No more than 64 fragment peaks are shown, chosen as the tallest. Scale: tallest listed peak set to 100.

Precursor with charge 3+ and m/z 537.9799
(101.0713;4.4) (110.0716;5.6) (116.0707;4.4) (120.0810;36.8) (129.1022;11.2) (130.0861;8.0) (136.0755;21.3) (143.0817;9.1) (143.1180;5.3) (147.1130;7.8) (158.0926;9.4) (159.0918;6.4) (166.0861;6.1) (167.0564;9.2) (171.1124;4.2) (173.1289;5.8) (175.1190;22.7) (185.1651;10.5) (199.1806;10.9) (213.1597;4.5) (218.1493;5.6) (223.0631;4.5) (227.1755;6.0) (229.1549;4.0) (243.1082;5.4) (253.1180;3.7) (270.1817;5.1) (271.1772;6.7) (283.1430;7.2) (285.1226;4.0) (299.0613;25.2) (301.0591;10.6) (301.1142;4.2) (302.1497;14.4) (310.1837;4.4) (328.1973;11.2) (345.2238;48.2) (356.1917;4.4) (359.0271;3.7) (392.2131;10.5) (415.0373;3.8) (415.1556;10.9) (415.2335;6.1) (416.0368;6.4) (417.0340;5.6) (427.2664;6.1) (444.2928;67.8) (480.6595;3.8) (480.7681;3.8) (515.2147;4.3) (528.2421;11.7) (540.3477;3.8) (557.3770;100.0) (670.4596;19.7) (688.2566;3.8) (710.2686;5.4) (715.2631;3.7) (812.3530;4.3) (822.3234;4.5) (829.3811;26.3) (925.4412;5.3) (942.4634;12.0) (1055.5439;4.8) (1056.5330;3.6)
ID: VW[Oxidation]INQGDIILVGLR, 0.70; else none of these, 0.30
Identified fragments: 101.0713 is Imm-Q, 143.1180 is int GL-CO, 158.0926 is y1-NH3, 159.0918 is Imm-W, 171.1124 is int GL, 175.1190 is y1, 185.1651 is int LV-CO, 199.1806 is int II-CO, 213.1597 is int LV, 227.1755 is int II, 243.1082 is int NQ, 270.1817 is int LVG, 271.1772 is y2-NH3, 301.1142 is int QGD, 302.1497 is b2, 328.1973 is y3-NH3, 345.2238 is y3, 356.1917 is int INQ, 415.1556 is int NQGD, 415.2335 is b3, 427.2664 is y4-NH3, 444.2928 is y4, 540.3477 is y5-NH3, 557.3770 is y5, 670.4596 is y6, 812.3530 is b7-NH3, 829.3811 is b7, 925.4412 is b8-NH3, 942.4634 is b8, 1055.5439 is b9

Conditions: The biological material was derived from Drosophila melanogaster. Digestion was done with trypsin. These are HCD spectra acquired on Q Exactive.